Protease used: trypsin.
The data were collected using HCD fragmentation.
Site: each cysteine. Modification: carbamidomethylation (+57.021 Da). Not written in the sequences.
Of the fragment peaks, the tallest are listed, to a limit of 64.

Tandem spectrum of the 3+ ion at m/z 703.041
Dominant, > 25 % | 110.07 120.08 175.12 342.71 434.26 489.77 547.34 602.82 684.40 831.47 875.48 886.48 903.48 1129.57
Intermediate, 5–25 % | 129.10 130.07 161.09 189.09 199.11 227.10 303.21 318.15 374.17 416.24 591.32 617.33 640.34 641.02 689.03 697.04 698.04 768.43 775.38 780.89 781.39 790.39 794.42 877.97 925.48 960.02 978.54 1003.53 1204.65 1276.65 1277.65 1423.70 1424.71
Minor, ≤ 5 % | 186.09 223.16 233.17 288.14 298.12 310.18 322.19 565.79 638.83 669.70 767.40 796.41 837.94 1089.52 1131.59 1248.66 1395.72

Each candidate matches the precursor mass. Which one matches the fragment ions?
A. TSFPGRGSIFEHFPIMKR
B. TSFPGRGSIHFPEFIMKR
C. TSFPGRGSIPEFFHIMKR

Best fit: C

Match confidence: high
Fragment assignments: 110.07 [immonium H], 120.08 [immonium F], 161.09 [a2], 175.12 [y1], 189.09 [b2], 199.11 [int PE-CO], 227.10 [int PE], 303.21 [y2], 318.15 [b3-H2O], 342.71 [y5²⁺], 374.17 [int PEF], 416.24 [y6²⁺], 434.26 [y3], 489.77 [y7²⁺], 547.34 [y4], 591.32 [y15³⁺], 602.82 [y9²⁺], 638.83 [b12²⁺], 640.34 [y16³⁺], 684.40 [y5], 697.04 [parent-H2O³⁺], 780.89 [b14²⁺], 781.39 [b14²⁺ M+1], 790.39 [b8], 831.47 [y6], 837.94 [y14²⁺], 875.48 [a9], 877.97 [y15-NH3²⁺], 886.48 [y15²⁺], 903.48 [b9], 960.02 [y16²⁺], 978.54 [y7], 1003.53 [y17²⁺], 1129.57 [b11], 1204.65 [y9], 1276.65 [b12], 1277.65 [b12 M+1], 1395.72 [a13], 1423.70 [b13], 1424.71 [b13 M+1]